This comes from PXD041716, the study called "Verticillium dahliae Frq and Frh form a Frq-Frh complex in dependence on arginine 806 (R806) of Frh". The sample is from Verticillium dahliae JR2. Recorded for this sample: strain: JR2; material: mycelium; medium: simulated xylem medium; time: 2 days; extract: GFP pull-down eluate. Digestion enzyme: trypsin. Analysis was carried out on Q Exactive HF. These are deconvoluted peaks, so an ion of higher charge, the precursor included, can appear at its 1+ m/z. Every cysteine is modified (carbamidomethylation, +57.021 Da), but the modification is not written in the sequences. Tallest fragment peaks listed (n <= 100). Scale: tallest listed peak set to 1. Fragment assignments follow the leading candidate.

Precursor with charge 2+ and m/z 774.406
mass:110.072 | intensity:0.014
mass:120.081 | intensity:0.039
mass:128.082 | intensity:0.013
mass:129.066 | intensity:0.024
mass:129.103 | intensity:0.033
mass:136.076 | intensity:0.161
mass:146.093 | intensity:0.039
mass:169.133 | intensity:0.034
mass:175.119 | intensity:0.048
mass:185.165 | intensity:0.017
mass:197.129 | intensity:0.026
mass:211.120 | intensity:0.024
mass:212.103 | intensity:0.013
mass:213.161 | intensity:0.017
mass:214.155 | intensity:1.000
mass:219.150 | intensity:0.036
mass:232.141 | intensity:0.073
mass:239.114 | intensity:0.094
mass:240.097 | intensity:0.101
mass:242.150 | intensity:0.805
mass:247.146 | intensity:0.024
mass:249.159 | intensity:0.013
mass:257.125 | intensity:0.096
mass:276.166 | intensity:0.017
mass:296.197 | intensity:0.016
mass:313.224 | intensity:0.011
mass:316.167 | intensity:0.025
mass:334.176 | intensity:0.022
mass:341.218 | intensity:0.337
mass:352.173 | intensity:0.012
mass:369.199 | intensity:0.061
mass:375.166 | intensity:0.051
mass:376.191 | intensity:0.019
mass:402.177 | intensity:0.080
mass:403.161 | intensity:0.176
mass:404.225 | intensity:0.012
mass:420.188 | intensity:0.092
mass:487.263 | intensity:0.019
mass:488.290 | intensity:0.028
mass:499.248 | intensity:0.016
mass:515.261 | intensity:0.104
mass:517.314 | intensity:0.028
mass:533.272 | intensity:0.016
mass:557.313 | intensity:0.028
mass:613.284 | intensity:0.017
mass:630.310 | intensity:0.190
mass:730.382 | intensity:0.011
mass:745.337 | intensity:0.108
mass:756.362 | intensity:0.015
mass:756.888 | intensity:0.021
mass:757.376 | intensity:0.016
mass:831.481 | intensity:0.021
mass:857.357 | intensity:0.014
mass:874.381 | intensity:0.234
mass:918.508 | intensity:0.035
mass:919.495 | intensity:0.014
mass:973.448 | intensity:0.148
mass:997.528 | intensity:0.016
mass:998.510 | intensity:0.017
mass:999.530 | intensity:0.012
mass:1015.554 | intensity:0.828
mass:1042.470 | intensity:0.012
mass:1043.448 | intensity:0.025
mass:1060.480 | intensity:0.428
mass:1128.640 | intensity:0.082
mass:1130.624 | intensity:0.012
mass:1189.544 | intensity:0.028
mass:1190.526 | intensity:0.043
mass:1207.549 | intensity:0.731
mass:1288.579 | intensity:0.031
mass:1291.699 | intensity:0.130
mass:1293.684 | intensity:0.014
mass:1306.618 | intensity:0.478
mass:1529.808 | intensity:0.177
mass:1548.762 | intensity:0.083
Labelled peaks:
136.076,imm(Y)
175.119,y1+
239.114,b2-H2O+
240.097,b2-NH3+
257.125,b2+
276.166,y2+
341.218,int NIL
402.177,b3-H2O+
403.161,b3-NH3+
404.225,y3+
420.188,b3+
515.261,b4-H2O+
517.314,y4+
533.272,b4+
918.508,y8+
1015.554,y9+
1128.640,y10+
1291.699,y11+
Rank 1: QQYLPSSNILQTR - 90%
Chemical formula: C67H110N20O22
Explained intensity: 31%
Residues whose order the peaks leave open: S6-I9